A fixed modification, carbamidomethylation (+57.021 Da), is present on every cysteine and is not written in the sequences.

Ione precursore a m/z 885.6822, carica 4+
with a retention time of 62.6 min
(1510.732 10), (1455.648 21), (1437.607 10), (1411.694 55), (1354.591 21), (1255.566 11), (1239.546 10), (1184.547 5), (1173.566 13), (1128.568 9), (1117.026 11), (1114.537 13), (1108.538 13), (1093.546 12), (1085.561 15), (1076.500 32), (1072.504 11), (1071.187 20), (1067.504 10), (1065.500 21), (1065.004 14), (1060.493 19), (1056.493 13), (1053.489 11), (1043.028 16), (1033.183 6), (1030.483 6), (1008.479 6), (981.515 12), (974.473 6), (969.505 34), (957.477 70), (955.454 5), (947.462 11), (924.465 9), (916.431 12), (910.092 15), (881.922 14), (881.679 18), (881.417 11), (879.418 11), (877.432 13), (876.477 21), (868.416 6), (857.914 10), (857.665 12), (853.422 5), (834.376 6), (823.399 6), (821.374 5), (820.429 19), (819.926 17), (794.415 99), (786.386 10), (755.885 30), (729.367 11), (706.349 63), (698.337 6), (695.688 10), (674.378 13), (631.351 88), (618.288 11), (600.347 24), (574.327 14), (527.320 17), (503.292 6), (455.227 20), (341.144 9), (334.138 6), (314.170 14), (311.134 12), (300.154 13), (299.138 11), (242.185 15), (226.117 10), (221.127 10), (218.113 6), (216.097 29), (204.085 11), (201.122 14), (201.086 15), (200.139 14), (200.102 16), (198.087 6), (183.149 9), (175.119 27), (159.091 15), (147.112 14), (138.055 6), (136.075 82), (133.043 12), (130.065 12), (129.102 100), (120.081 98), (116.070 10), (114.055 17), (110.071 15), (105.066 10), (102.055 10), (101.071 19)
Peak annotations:
| m/z | ion |
|---|---|
| 101.071 | imm Q |
| 102.055 | imm E |
| 120.081 | imm F |
| 136.075 | imm Y |
| 175.119 | y1 |
| 198.087 | internal SQ-H2O |
| 200.102 | internal AQ |
| 201.122 | internal TV |
| 216.097 | internal SQ |
| 242.185 | internal LK |
| 300.154 | internal GEL |
| 334.138 | internal FGE |
| 455.227 | internal KYY |
| 503.292 | y4 |
| 574.327 | y5 |
| 618.288 | internal PNDKY |
| 631.351 | y6 |
| 695.688 | y18³⁺ |
| 706.349 | y12²⁺ |
| 729.367 | y19³⁺ |
| 755.885 | y13²⁺ |
| 794.415 | y7 |
| 819.926 | y14²⁺ |
| 820.429 | y14²⁺+i |
| 821.374 | b14-H2O²⁺ |
| 834.376 | b7 |
| 876.477 | y15²⁺ |
| 881.417 | parent-NH3⁴⁺ |
| 947.462 | b8 |
| 957.477 | y8 |
| 969.505 | y17²⁺ |
| 1043.028 | y18²⁺ |
| 1056.493 | b18-NH3²⁺ |
| 1065.004 | b18²⁺ |
| 1065.500 | b18²⁺+i |
| 1076.500 | b9 |
| 1085.561 | y9 |
| 1093.546 | y19²⁺ |
| 1239.546 | b10 |
| 1354.591 | b11 |
| 1411.694 | y12 |
| 1437.607 | b12-H2O |
| 1455.648 | b12 |
| 1510.732 | b26-NH3²⁺ |
Proposed peptide: [Carbamyl]-ASQNSFRIEYDTFGELKVPNDKYYGAQTVR
ID confidence: near certain
Next best: -
PTMs: carbamylation on the N-terminus | Molecular formula: C157H235N43O51 | Precursor error: -3.4 ppm | Bonds covered: 18 of 29 | Order not fixed by the main ion series: A1-R7, G14-E15, P19-D21, Q27-V29

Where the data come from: Source organism: Homo sapiens. Conditions of this sample: material: ejaculated spermatozoa. Spectra were acquired by HCD fragmentation.